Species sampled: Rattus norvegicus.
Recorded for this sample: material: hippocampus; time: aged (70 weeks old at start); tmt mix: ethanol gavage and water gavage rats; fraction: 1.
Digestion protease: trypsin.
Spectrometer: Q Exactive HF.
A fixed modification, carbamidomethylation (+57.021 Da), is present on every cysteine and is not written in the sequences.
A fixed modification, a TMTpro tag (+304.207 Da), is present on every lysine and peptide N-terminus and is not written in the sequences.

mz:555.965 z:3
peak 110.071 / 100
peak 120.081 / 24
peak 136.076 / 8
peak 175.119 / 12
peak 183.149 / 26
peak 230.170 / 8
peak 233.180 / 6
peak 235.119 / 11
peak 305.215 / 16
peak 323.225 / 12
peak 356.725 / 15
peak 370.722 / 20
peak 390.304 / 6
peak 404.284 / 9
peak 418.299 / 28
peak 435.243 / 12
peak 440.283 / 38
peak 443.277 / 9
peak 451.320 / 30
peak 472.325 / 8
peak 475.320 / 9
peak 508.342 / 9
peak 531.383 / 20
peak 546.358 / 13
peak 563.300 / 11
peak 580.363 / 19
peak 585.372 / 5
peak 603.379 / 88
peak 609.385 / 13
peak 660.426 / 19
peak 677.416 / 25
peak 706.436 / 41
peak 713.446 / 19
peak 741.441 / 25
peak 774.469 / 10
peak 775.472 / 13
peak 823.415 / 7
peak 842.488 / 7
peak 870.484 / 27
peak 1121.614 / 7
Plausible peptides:
- EEPYFGMGK (prob. 90%)
Share of listed intensity explained: 13%; Bonds covered: 4 of 8; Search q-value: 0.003; Residues the ladder does not order: E1-E2, P3-Y4, F5-M7
Peak identities:
| m/z | ion |
|---|---|
| 451.320 | y1 |
| 508.342 | y2 |
| 563.300 | b2 |
| 823.415 | b4 |
| 120.081 | imm F |
| 136.076 | imm Y |
| 305.215 | cleaved tag |